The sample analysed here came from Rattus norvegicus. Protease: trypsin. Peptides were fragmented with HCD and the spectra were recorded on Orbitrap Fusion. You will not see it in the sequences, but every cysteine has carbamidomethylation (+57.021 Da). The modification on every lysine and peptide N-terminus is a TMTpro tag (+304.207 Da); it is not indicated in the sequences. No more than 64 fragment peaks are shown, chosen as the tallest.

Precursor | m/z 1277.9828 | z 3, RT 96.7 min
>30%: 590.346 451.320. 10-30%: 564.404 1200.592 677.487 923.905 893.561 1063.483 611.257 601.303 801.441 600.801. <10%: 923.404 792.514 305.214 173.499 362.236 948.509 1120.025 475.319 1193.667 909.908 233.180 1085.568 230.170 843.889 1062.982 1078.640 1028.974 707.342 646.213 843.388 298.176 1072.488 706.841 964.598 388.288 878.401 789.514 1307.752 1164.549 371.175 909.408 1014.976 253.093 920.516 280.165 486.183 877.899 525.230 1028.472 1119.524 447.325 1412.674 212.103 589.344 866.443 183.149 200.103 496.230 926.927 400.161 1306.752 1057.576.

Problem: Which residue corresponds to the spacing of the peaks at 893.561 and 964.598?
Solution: The peaks are 71.037 apart, matching alanine (A) with residue mass 71.037.

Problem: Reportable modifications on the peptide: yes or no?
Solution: None to report.

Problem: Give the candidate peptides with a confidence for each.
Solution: GLDPNFHDPDSGECPLSLAAQLDNATDLLK [99%]

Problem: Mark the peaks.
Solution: b3 590.346 | y1 451.320 | y2 564.404 | b8 1200.592 | y3 677.487 | b14++ 13C 923.905 | y5 893.561 | b17-NH3++ 1063.483 | int. PNFHD 611.257 | b8++ 13C 601.303 | b5 801.441 | b8++ 600.801 | b14++ 923.404 | y4 792.514 | whole tag 305.214 | b1 362.236 | b6 948.509 | b18-NH3++ 1120.025 | b2 475.319 | y8 1193.667 | b7 1085.568 | b13++ 13C 843.889 | b17-H2O++ 1062.982 | y7 1078.640 | b16++ 13C 1028.974 | b10++ 13C 707.342 | int. PDSGEC 646.213 | b13++ 843.388 | int. PLS 298.176 | b10++ 706.841 | y6 964.598 | y9 13C 1307.752 | int. CPL 371.175 | int. HD 253.093 | a6 920.516 | int. PLS-H2O 280.165 | int. PDSGE 486.183 | b16++ 1028.472 | b18-H2O++ 1119.524 | a2 447.325 | b10 1412.674 | int. PN 212.103 | int. AQ 200.103 | int. PNFH 496.230 | int. FHD 400.161 | y9 1306.752 | a7 1057.576

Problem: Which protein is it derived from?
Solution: SH3 and multiple ankyrin repeat domains protein 3 (Shank3, Q9JLU4), residues 138 to 167; it is shared, with other genes numbering 1.

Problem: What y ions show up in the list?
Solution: y1, y2, y3, y4, y5, y6, y7, y8 and y9.

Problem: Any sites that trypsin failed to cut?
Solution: Count: 0.

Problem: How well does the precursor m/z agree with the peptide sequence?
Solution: Calc. m/z 1277.9833, error -0.4 ppm.